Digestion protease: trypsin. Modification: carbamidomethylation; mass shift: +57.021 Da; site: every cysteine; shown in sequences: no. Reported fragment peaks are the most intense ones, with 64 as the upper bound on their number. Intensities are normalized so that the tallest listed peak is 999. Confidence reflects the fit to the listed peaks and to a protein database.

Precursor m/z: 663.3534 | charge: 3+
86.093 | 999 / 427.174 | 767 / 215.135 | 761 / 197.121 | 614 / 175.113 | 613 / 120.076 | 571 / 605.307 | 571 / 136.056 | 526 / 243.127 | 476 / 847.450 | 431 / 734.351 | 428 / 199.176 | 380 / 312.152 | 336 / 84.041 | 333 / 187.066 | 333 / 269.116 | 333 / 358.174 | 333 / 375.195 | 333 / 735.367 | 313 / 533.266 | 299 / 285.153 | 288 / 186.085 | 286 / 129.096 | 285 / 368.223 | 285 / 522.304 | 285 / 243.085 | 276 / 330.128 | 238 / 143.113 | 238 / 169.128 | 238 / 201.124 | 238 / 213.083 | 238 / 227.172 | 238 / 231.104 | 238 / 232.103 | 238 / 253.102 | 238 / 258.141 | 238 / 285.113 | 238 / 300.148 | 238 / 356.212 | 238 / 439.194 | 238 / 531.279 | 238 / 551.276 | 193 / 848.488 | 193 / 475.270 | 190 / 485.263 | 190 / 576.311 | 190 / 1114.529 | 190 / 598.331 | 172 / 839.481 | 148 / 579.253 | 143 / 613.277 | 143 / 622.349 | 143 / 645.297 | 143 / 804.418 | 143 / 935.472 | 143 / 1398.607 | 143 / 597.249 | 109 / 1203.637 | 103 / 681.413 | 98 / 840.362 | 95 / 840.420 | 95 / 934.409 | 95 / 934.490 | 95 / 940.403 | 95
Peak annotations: 175.113 y(1)+; 375.195 y(3)+; 605.307 y(5)+; 734.351 y(6)+; 847.450 y(7)+; 934.490 y(8)+; 227.172 b(2)+; 356.212 b(3)+; 598.331 b(5)+; 839.481 b(8)+; 358.174 y(3)-NH3+; 86.093 a(1)+; 199.176 a(2)+; 300.148 int. IEG; 485.263 int. LEIE
Assignment: ILEIEGIANTSLEMVAER (firm, 99%)
Molecular formula: C85H146N22O30S
Calculated monoisotopic mass: 1987.0296 Da
Precursor error: +4.4 ppm
Bonds covered: 10 of 17
Neutral mass: 1987.038 Da
Order taken from the database: I4-E5, G6-A8, N9-T10, M14-V15, A16-E17